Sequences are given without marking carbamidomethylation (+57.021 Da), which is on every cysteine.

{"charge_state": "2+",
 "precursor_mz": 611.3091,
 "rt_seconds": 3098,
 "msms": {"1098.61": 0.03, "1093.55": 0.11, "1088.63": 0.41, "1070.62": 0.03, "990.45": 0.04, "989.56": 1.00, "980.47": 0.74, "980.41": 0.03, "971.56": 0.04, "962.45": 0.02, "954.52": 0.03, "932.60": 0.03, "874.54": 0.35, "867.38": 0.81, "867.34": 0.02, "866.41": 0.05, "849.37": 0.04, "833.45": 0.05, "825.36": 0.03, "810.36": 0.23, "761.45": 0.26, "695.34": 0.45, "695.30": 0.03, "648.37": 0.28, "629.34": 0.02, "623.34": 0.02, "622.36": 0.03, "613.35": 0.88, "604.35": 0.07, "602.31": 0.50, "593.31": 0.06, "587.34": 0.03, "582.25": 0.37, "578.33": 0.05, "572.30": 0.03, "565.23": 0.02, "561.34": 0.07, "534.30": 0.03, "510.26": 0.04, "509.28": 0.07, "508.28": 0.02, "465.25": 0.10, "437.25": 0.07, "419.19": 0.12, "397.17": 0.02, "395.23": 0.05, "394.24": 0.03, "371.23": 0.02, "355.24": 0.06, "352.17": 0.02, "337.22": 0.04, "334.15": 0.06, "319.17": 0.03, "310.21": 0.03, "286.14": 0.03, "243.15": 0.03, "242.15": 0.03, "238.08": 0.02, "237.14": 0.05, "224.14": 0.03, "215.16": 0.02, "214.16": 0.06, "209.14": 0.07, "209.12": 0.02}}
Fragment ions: 419.19 [y_3+], 582.25 [y_4+], 695.34 [y_5+], 810.36 [y_6+], 867.38 [y_7+], 980.47 [y_8+], 1093.55 [y_9+], 242.15 [b_2+], 355.24 [b_3+], 565.23 [y_4-NH3+], 397.17 [y_6-NH3++], 849.37 [y_7-H2O+], 962.45 [y_8-H2O+], 224.14 [b_2-H2O+], 337.22 [b_3-H2O+], 394.24 [b_4-H2O+], 395.23 [b_4-NH3+], 509.28 [b_5-H2O+], 510.26 [b_5-NH3+], 622.36 [b_6-H2O+], 623.34 [b_6-NH3+], 214.16 [a_2+], 602.31 [precursor-H2O++], 286.14 [int(LGD)]
Suggested sequence: QLLGDLYEDR [0.99]
Bonds covered: 7 of 9; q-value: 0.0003

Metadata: Sampled organism(s): Adineta vaga. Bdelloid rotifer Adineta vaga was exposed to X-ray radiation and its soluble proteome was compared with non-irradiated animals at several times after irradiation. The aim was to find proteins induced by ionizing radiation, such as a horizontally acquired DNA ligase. The sample: material: whole animal soluble protein extract. Proteins were proteolysed with trypsin. Instrument = timsTOF Pro.